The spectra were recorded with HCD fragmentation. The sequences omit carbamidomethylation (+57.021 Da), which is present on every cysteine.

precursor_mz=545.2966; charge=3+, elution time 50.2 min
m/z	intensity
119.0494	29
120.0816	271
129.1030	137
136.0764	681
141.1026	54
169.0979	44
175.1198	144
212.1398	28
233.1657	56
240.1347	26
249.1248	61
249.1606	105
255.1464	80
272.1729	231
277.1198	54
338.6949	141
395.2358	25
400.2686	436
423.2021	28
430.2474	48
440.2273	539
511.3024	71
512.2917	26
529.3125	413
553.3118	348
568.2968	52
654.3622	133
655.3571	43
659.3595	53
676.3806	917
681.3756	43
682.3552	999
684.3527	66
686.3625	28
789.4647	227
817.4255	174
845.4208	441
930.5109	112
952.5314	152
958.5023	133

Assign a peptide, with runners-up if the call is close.
#1 RAPDLEYLFEKPR [99%]

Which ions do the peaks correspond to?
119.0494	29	none
120.0816	271	immonium F
129.1030	137	none
136.0764	681	immonium Y
141.1026	54	int. AP-CO
169.0979	44	int. AP
175.1198	144	y1
212.1398	28	none
233.1657	56	none
240.1347	26	none
249.1248	61	int. FE-CO
249.1606	105	none
255.1464	80	y2-NH3
272.1729	231	y2
277.1198	54	int. FE
338.6949	141	y5 2+
395.2358	25	y6 2+
400.2686	436	y3
423.2021	28	b4-NH3
430.2474	48	none
440.2273	539	b4
511.3024	71	y4-H2O
512.2917	26	none
529.3125	413	y4
553.3118	348	b5
568.2968	52	none
654.3622	133	a6
655.3571	43	none
659.3595	53	y5-NH3
676.3806	917	y5
681.3756	43	none
682.3552	999	b6
684.3527	66	none
686.3625	28	none
789.4647	227	y6
817.4255	174	a7
845.4208	441	b7
930.5109	112	a8
952.5314	152	y7
958.5023	133	b8

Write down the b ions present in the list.
b4, b5, b6, b7 and b8.

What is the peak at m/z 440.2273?
m/z 440.2273 is labelled b4, which refers to the first 4 residues (RAPD), charge 1+.

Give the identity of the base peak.
What appears at m/z 682.3552 is b6, namely the first 6 residues (RAPDLE), charge 1+.

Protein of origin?
Succinate dehydrogenase assembly factor 2, mitochondrial (SDHAF2, Q9NX18), residues 154 to 166.